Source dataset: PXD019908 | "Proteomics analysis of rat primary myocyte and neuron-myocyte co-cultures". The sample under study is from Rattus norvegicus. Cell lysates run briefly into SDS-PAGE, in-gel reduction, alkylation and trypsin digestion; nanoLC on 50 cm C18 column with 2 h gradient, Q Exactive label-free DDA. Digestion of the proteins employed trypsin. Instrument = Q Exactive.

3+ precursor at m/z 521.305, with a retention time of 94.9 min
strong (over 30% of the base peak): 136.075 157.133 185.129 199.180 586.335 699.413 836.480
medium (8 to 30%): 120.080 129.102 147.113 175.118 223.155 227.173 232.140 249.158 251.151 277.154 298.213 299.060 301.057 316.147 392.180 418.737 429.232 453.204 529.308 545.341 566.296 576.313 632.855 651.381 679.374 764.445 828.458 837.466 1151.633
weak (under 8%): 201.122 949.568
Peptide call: IALLSDIHLGPTVGR
Certainty: 0.99
Modifications: none
Chemical formula: C70H120N20O20
Calculated mass: 1560.8988 Da
Share of listed intensity explained: 69%
Cleavages seen: 10 of 14
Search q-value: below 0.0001
Taxon: Rattus norvegicus
Peak assignments:
175.118,y1
232.140,y2
529.308,y5
586.335,y6
699.413,y7
836.480,y8
418.737,y8^2
949.568,y9
1151.633,y11
576.313,y11^2
632.855,y12^2
185.129,b2
298.213,b3
157.133,a2
199.180,int LL-CO
201.122,int LS
223.155,int IH-CO
227.173,int LL
251.151,int IH
429.232,int LLSD